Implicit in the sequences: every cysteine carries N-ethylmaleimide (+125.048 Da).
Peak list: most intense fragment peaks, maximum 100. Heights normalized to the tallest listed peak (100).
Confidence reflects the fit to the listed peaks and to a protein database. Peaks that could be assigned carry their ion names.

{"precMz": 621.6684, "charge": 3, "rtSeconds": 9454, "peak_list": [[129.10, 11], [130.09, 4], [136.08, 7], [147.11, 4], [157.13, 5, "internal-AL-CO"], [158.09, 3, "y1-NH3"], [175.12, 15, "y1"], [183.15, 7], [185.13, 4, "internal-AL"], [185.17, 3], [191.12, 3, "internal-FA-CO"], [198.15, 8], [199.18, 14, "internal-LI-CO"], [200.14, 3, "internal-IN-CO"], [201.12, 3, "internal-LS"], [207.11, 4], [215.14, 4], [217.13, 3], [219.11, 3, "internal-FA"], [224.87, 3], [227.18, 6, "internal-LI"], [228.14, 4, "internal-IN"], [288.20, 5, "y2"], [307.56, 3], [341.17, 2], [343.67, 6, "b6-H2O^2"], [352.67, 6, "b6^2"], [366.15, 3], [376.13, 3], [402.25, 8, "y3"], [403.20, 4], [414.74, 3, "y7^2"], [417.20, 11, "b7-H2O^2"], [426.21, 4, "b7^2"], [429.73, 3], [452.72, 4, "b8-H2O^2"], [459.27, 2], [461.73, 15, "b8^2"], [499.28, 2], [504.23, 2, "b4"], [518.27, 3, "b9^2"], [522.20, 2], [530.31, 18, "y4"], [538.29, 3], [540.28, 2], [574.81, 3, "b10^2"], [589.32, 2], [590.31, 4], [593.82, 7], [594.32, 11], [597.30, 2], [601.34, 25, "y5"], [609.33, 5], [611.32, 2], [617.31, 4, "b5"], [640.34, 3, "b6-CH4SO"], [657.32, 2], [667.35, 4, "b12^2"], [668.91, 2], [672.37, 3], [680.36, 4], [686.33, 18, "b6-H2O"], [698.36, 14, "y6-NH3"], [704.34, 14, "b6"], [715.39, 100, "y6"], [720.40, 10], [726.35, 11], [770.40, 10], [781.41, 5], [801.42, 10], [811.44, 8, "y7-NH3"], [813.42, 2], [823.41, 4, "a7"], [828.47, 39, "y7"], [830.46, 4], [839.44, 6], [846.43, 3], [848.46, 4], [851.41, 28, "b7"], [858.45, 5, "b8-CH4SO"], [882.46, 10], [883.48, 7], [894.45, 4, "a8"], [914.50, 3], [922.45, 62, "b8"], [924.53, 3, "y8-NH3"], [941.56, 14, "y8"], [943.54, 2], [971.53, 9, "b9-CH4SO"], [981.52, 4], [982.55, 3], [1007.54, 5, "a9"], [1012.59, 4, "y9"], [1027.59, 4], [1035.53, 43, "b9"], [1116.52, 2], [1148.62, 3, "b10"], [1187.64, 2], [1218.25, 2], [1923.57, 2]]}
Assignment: RAM[Oxidation]ELSFALINAQNIR (prob. 0.99)
Modified residues: oxidation on M3
Formula: C80H135N25O24S
Precursor mass error: +0.1 ppm
Cleavages seen: 12 of 15
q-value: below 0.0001
Taxon: Drosophila melanogaster
Measured neutral mass: 1861.983 Da
Residues whose order the peaks leave open: R1-E4

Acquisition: Sample species: Drosophila melanogaster. The proteins had been digested by trypsin. Mass spectrometer: Q Exactive Plus. Fragmentation method: HCD.